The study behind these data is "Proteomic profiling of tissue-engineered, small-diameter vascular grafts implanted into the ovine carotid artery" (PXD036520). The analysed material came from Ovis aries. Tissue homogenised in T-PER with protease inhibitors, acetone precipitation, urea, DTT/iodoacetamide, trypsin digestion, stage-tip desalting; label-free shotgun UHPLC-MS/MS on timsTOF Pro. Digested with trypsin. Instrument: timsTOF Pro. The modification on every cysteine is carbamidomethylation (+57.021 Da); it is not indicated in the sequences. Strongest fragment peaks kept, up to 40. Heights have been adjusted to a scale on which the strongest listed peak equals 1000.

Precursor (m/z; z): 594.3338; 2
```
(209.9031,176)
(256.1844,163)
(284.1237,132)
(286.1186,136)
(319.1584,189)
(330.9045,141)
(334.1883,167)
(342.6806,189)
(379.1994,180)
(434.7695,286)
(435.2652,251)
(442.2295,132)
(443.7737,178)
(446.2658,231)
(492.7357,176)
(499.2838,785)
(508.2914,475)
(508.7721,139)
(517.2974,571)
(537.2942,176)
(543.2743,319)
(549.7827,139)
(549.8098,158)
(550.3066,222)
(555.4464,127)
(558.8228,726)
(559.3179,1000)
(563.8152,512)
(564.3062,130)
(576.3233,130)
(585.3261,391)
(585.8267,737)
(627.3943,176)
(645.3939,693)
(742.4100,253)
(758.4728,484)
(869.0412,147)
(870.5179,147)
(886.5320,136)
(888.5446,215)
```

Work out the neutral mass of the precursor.
Using (m/z − 1.00728) × 2, the mass is 1186.653 Da.

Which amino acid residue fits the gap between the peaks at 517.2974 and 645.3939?
The spacing of 128.0965 matches lysine (K), whose residue mass is 128.0950.

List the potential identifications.
ATEQLKALGEK
Probability correct: 99%

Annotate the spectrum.
y5-H2O = 499.28, p-NH3^2 = 585.83, y10^2 = 558.82, y6 = 645.39, y5 = 517.30, y7 = 758.47, y9^2 = 508.29, p-H2O^2 = 585.33, b5 = 543.27, y8-H2O^2 = 434.77, b7 = 742.41, y8-NH3^2 = 435.27, y4 = 446.27, y10-NH3^2 = 550.31, y8^2 = 443.77, y6-H2O = 627.39, y10-H2O^2 = 549.81, y8 = 886.53, b3-H2O = 284.12

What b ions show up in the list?
b5 and b7.

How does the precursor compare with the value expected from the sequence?
The calculated m/z equals 594.3352; accordingly, the error equals -2.3 ppm.